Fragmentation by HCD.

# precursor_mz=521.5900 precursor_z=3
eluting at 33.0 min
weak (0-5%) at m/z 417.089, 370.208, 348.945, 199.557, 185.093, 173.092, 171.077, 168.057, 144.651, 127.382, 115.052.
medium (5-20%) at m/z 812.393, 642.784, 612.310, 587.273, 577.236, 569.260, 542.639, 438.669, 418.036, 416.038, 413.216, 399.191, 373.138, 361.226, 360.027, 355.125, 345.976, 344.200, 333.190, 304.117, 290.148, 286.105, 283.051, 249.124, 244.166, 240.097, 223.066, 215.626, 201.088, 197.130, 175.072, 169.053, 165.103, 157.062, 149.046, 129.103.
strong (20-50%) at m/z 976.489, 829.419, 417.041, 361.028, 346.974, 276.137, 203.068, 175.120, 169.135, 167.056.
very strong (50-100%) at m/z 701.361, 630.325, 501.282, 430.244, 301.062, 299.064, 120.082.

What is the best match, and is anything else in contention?
1) SDTSPVFQAEAPSAR (prob. 99%)

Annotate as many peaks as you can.
- imm. F, 120.082
- y4, 430.244
- y5, 501.282
- y6, 630.325
- y7, 701.361
- y9, 976.489
- b2, 203.068
- y1, 175.120
- PV-28 internal, 169.135
- FQ internal, 276.137
- y8, 829.419
- y4(2+), 215.626
- PV internal, 197.130
- y8-17, 812.393
- y4-17, 413.216
- b6, 587.273
- a2, 175.072
- b4-18, 373.138
- b6-18, 569.260
- y3, 333.190
- PVF internal, 344.200
- y6-18, 612.310
- b3, 304.117
- AE internal, 201.088
- b3-18, 286.105
- AE-28 internal, 173.092
- SP internal, 185.093

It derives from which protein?
PPP2R1A-PPP2R2A-interacting phosphatase regulator 1 (PABIR1, Q96E09), residues 45 to 59.

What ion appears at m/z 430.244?
For m/z 430.244, the assignment is y4: the last 4 residues (PSAR), charge 1+.